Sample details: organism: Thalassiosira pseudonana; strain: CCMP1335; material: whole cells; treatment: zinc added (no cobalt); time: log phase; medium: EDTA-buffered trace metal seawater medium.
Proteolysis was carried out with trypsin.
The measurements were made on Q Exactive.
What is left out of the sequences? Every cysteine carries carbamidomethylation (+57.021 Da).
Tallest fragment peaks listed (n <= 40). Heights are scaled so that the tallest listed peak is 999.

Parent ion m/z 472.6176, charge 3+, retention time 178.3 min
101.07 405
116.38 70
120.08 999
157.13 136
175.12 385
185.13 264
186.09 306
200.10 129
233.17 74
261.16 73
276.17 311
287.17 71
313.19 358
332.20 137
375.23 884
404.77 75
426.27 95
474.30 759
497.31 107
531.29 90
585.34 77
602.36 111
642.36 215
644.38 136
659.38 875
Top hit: IAQLAFLGQVVTR
Assignment confidence: firm, 99%
Next best: none found
Modified residues: none
Elemental formula: C65H110N18O17
Share of listed intensity explained: 96%
Backbone bonds with an ion: 11 of 12
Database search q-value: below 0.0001
Measured neutral mass: 1414.831 Da
Annotated peaks:
mz,ion
120.08,Imm-F
375.23,y3
659.38,y6
474.30,y4
101.07,Imm-Q
175.12,y1
313.19,b3
276.17,y2
186.09,GQ internal
185.13,b2
642.36,y6-NH3
332.20,LAF internal
157.13,a2
644.38,b6
200.10,AQ internal
602.36,y5
497.31,b5
426.27,b4
585.34,y5-NH3
233.17,FL-CO internal
261.16,FL internal